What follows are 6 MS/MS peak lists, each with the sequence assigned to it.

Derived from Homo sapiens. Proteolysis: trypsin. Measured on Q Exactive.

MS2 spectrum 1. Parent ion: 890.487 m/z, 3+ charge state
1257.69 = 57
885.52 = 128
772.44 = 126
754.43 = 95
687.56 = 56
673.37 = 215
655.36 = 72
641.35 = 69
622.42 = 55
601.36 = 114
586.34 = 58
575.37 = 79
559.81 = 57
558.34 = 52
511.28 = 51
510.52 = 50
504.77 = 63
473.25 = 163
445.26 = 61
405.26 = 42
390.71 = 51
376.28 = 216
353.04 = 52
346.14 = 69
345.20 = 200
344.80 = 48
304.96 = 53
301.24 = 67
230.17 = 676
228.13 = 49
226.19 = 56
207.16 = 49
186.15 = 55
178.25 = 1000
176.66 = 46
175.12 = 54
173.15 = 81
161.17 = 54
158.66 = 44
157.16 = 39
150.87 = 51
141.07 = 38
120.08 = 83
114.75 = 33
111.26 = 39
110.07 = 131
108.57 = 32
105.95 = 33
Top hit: (+229.16)-DQISVLPNEQDLVREEAQK(+229.16) (confident, 99%)
Explained intensity: 45% | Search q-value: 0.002 | Taxon: Homo sapiens
Ions assigned:
1257.69 = 57 [none]
885.52 = 128 [b6+]
772.44 = 126 [b5+]
754.43 = 95 [b5-H2O+]
687.56 = 56 [none]
673.37 = 215 [b4+]
655.36 = 72 [b4-H2O+]
641.35 = 69 [none]
622.42 = 55 [none]
601.36 = 114 [y8++]
586.34 = 58 [b3+]
575.37 = 79 [y3+]
559.81 = 57 [none]
558.34 = 52 [a3+]
511.28 = 51 [none]
510.52 = 50 [none]
504.77 = 63 [none]
473.25 = 163 [b2+]
445.26 = 61 [a2+]
405.26 = 42 [none]
390.71 = 51 [none]
376.28 = 216 [y1+]
353.04 = 52 [none]
346.14 = 69 [none]
345.20 = 200 [b1+]
344.80 = 48 [none]
304.96 = 53 [none]
301.24 = 67 [none]
230.17 = 676 [intact tag]
228.13 = 49 [none]
226.19 = 56 [none]
207.16 = 49 [none]
186.15 = 55 [none]
178.25 = 1000 [none]
176.66 = 46 [none]
175.12 = 54 [none]
173.15 = 81 [none]
161.17 = 54 [none]
158.66 = 44 [none]
157.16 = 39 [none]
150.87 = 51 [none]
141.07 = 38 [none]
120.08 = 83 [none]
114.75 = 33 [none]
111.26 = 39 [none]
110.07 = 131 [none]
108.57 = 32 [none]
105.95 = 33 [none]

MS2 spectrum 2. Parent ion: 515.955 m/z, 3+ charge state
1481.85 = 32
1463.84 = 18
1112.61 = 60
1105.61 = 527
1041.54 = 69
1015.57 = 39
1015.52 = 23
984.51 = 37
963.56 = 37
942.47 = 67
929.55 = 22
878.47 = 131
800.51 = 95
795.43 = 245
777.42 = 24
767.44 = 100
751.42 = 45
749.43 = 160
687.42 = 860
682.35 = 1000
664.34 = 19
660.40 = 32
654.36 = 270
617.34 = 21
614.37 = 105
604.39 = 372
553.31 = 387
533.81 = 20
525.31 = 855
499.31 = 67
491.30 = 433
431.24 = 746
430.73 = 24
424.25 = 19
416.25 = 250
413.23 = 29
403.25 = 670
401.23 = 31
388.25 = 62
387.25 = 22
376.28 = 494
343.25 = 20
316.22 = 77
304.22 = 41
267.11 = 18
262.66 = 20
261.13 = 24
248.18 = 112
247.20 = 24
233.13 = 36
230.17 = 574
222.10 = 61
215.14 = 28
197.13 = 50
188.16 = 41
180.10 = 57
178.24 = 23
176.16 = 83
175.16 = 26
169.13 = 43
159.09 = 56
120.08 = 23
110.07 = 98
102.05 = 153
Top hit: (+229.16)-WHELM(+15.99)LDK(+229.16) (confident, 99%)
Explained intensity: 66% | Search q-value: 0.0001 | Taxon: Homo sapiens
Ions assigned:
1481.85 = 32 [none]
1463.84 = 18 [none]
1112.61 = 60 [none]
1105.61 = 527 [none]
1041.54 = 69 [none]
1015.57 = 39 [none]
1015.52 = 23 [none]
984.51 = 37 [none]
963.56 = 37 [none]
942.47 = 67 [b5+]
929.55 = 22 [y6-CH4SO+]
878.47 = 131 [b5-CH4SO+]
800.51 = 95 [y5-CH4SO+]
795.43 = 245 [b4+]
777.42 = 24 [b4-H2O+]
767.44 = 100 [a4+]
751.42 = 45 [y4+]
749.43 = 160 [none]
687.42 = 860 [y4-CH4SO+]
682.35 = 1000 [b3+]
664.34 = 19 [b3-H2O+]
660.40 = 32 [none]
654.36 = 270 [a3+]
617.34 = 21 [none]
614.37 = 105 [none]
604.39 = 372 [y3+]
553.31 = 387 [b2+]
533.81 = 20 [none]
525.31 = 855 [a2+]
499.31 = 67 [none]
491.30 = 433 [y2+]
431.24 = 746 [none]
430.73 = 24 [none]
424.25 = 19 [none]
416.25 = 250 [b1+]
413.23 = 29 [none]
403.25 = 670 [none]
401.23 = 31 [none]
388.25 = 62 [a1+]
387.25 = 22 [none]
376.28 = 494 [y1+]
343.25 = 20 [none]
316.22 = 77 [none]
304.22 = 41 [none]
267.11 = 18 [internal-HE]
262.66 = 20 [none]
261.13 = 24 [internal-LM(+15.99)]
248.18 = 112 [none]
247.20 = 24 [none]
233.13 = 36 [internal-LM(+15.99)-CO]
230.17 = 574 [intact tag]
222.10 = 61 [none]
215.14 = 28 [none]
197.13 = 50 [none]
188.16 = 41 [none]
180.10 = 57 [none]
178.24 = 23 [none]
176.16 = 83 [none]
175.16 = 26 [none]
169.13 = 43 [none]
159.09 = 56 [imm W]
120.08 = 23 [none]
110.07 = 98 [imm H]
102.05 = 153 [imm E]

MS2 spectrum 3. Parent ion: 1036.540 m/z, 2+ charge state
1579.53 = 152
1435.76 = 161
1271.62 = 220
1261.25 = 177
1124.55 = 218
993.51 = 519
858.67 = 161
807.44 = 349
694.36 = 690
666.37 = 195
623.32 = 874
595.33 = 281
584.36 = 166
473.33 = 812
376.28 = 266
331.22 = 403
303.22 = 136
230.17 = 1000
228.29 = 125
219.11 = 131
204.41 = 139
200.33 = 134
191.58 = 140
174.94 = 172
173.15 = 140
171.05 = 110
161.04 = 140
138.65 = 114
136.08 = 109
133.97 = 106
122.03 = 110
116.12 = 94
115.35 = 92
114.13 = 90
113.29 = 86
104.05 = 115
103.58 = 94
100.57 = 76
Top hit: (+229.16)-TYEAIGEMFAEQPK(+229.16) (confident, 99%)
Explained intensity: 71% | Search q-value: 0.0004 | Taxon: Homo sapiens
Ions assigned:
1579.53 = 152 [none]
1435.76 = 161 [none]
1271.62 = 220 [b9+]
1261.25 = 177 [none]
1124.55 = 218 [b8+]
993.51 = 519 [b7+]
858.67 = 161 [none]
807.44 = 349 [b5+]
694.36 = 690 [b4+]
666.37 = 195 [a4+]
623.32 = 874 [b3+]
595.33 = 281 [a3+]
584.36 = 166 [y3-NH3+]
473.33 = 812 [y2+]
376.28 = 266 [y1+]
331.22 = 403 [b1+]
303.22 = 136 [a1+]
230.17 = 1000 [intact tag]
228.29 = 125 [none]
219.11 = 131 [internal-FA]
204.41 = 139 [none]
200.33 = 134 [none]
191.58 = 140 [none]
174.94 = 172 [none]
173.15 = 140 [none]
171.05 = 110 [none]
161.04 = 140 [none]
138.65 = 114 [none]
136.08 = 109 [imm Y]
133.97 = 106 [none]
122.03 = 110 [none]
116.12 = 94 [none]
115.35 = 92 [none]
114.13 = 90 [none]
113.29 = 86 [none]
104.05 = 115 [imm M]
103.58 = 94 [none]
100.57 = 76 [none]

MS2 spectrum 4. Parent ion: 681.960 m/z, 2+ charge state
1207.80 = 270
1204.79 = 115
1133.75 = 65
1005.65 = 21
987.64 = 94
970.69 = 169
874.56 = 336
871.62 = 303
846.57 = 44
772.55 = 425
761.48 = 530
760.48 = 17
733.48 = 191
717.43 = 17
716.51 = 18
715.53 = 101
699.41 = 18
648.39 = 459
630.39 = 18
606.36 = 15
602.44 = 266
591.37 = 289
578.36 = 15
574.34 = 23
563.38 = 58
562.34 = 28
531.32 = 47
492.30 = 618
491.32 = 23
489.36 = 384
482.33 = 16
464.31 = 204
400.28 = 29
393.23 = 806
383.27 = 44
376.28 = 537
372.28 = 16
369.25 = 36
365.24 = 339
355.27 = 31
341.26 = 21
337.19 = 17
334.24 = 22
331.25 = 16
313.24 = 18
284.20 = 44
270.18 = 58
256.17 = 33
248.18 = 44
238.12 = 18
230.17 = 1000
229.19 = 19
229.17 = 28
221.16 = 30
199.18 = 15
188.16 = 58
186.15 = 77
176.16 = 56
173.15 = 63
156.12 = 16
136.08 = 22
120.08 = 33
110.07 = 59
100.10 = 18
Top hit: (+229.16)-YVVGLIIK(+229.16) (confident, 99%)
Explained intensity: 84% | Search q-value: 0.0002 | Taxon: Homo sapiens
Ions assigned:
1207.80 = 270 [none]
1204.79 = 115 [none]
1133.75 = 65 [none]
1005.65 = 21 [none]
987.64 = 94 [b7+]
970.69 = 169 [y7+]
874.56 = 336 [b6+]
871.62 = 303 [y6+]
846.57 = 44 [a6+]
772.55 = 425 [y5+]
761.48 = 530 [b5+]
760.48 = 17 [none]
733.48 = 191 [a5+]
717.43 = 17 [none]
716.51 = 18 [none]
715.53 = 101 [y4+]
699.41 = 18 [none]
648.39 = 459 [b4+]
630.39 = 18 [b4-H2O+]
606.36 = 15 [none]
602.44 = 266 [y3+]
591.37 = 289 [b3+]
578.36 = 15 [none]
574.34 = 23 [none]
563.38 = 58 [a3+]
562.34 = 28 [none]
531.32 = 47 [none]
492.30 = 618 [b2+]
491.32 = 23 [none]
489.36 = 384 [y2+]
482.33 = 16 [none]
464.31 = 204 [a2+]
400.28 = 29 [none]
393.23 = 806 [b1+]
383.27 = 44 [internal-VGLI]
376.28 = 537 [y1+]
372.28 = 16 [none]
369.25 = 36 [internal-VVGL]
365.24 = 339 [a1+]
355.27 = 31 [none]
341.26 = 21 [none]
337.19 = 17 [none]
334.24 = 22 [none]
331.25 = 16 [none]
313.24 = 18 [none]
284.20 = 44 [internal-GLI]
270.18 = 58 [internal-VGL]
256.17 = 33 [internal-VVG]
248.18 = 44 [none]
238.12 = 18 [none]
230.17 = 1000 [intact tag]
229.19 = 19 [none]
229.17 = 28 [none]
221.16 = 30 [none]
199.18 = 15 [none]
188.16 = 58 [none]
186.15 = 77 [none]
176.16 = 56 [none]
173.15 = 63 [none]
156.12 = 16 [none]
136.08 = 22 [imm Y]
120.08 = 33 [none]
110.07 = 59 [none]
100.10 = 18 [none]

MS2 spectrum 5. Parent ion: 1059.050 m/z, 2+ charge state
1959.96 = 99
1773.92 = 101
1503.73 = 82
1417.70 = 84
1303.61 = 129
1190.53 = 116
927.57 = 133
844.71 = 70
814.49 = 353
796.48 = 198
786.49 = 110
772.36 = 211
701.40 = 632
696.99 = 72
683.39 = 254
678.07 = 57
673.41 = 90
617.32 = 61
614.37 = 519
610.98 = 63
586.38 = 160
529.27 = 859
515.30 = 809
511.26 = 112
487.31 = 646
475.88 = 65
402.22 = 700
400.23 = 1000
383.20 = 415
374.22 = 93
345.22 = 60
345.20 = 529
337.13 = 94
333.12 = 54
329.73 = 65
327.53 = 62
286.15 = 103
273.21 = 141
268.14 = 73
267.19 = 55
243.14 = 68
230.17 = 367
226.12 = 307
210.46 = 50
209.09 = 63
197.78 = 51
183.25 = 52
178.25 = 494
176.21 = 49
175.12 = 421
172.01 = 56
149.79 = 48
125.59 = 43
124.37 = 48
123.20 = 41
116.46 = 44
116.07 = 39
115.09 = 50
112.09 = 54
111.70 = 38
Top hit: (+229.16)-DGLVSLLTTSEGADEPQR (confident, 99%)
Explained intensity: 79% | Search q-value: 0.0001 | Taxon: Homo sapiens
Ions assigned:
1959.96 = 99 [none]
1773.92 = 101 [none]
1503.73 = 82 [y14+]
1417.70 = 84 [none]
1303.61 = 129 [y12+]
1190.53 = 116 [y11+]
927.57 = 133 [b7+]
844.71 = 70 [none]
814.49 = 353 [b6+]
796.48 = 198 [b6-H2O+]
786.49 = 110 [a6+]
772.36 = 211 [y7+]
701.40 = 632 [b5+]
696.99 = 72 [none]
683.39 = 254 [b5-H2O+]
678.07 = 57 [none]
673.41 = 90 [a5+]
617.32 = 61 [none]
614.37 = 519 [b4+]
610.98 = 63 [none]
586.38 = 160 [a4+]
529.27 = 859 [y4+]
515.30 = 809 [b3+]
511.26 = 112 [y4-H2O+]
487.31 = 646 [a3+]
475.88 = 65 [none]
402.22 = 700 [b2+]
400.23 = 1000 [y3+]
383.20 = 415 [y3-NH3+]
374.22 = 93 [a2+]
345.22 = 60 [none]
345.20 = 529 [b1+]
337.13 = 94 [none]
333.12 = 54 [none]
329.73 = 65 [none]
327.53 = 62 [none]
286.15 = 103 [y2-NH3+]
273.21 = 141 [none]
268.14 = 73 [none]
267.19 = 55 [none]
243.14 = 68 [none]
230.17 = 367 [intact tag]
226.12 = 307 [internal-PQ]
210.46 = 50 [none]
209.09 = 63 [none]
197.78 = 51 [none]
183.25 = 52 [none]
178.25 = 494 [none]
176.21 = 49 [none]
175.12 = 421 [y1+]
172.01 = 56 [none]
149.79 = 48 [none]
125.59 = 43 [none]
124.37 = 48 [none]
123.20 = 41 [none]
116.46 = 44 [none]
116.07 = 39 [none]
115.09 = 50 [none]
112.09 = 54 [imm R-NH3]
111.70 = 38 [none]

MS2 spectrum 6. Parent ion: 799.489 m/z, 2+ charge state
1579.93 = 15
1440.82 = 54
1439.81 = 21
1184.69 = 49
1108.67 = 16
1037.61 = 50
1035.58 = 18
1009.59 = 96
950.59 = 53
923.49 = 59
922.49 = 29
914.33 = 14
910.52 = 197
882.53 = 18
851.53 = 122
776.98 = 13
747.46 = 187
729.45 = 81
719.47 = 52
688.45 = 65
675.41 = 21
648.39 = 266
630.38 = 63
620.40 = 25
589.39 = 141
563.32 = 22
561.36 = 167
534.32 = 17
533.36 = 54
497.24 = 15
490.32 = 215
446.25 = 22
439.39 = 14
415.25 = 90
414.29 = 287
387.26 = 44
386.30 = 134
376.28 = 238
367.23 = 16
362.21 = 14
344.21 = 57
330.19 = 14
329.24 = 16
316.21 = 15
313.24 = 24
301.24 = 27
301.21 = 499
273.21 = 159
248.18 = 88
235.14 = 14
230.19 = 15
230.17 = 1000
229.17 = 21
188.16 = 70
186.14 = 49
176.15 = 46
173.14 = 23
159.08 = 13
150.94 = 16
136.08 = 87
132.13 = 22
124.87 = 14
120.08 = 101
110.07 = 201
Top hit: (+229.16)-AIFSVYVVNK(+229.16) (confident, 99%)
Explained intensity: 76% | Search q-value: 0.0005 | Taxon: Homo sapiens
Ions assigned:
1579.93 = 15 [none]
1440.82 = 54 [none]
1439.81 = 21 [none]
1184.69 = 49 [y8+]
1108.67 = 16 [none]
1037.61 = 50 [y7+]
1035.58 = 18 [none]
1009.59 = 96 [b7+]
950.59 = 53 [y6+]
923.49 = 59 [none]
922.49 = 29 [none]
914.33 = 14 [none]
910.52 = 197 [b6+]
882.53 = 18 [a6+]
851.53 = 122 [none]
776.98 = 13 [none]
747.46 = 187 [b5+]
729.45 = 81 [b5-H2O+]
719.47 = 52 [a5+]
688.45 = 65 [y4+]
675.41 = 21 [none]
648.39 = 266 [b4+]
630.38 = 63 [b4-H2O+]
620.40 = 25 [a4+]
589.39 = 141 [y3+]
563.32 = 22 [none]
561.36 = 167 [b3+]
534.32 = 17 [none]
533.36 = 54 [a3+]
497.24 = 15 [internal-FSVY]
490.32 = 215 [y2+]
446.25 = 22 [none]
439.39 = 14 [none]
415.25 = 90 [none]
414.29 = 287 [b2+]
387.26 = 44 [none]
386.30 = 134 [a2+]
376.28 = 238 [y1+]
367.23 = 16 [none]
362.21 = 14 [internal-VYV]
344.21 = 57 [none]
330.19 = 14 [none]
329.24 = 16 [none]
316.21 = 15 [none]
313.24 = 24 [none]
301.24 = 27 [none]
301.21 = 499 [b1+]
273.21 = 159 [a1+]
248.18 = 88 [none]
235.14 = 14 [none]
230.19 = 15 [none]
230.17 = 1000 [intact tag]
229.17 = 21 [none]
188.16 = 70 [none]
186.14 = 49 [none]
176.15 = 46 [none]
173.14 = 23 [none]
159.08 = 13 [none]
150.94 = 16 [none]
136.08 = 87 [imm Y]
132.13 = 22 [none]
124.87 = 14 [none]
120.08 = 101 [imm F]
110.07 = 201 [none]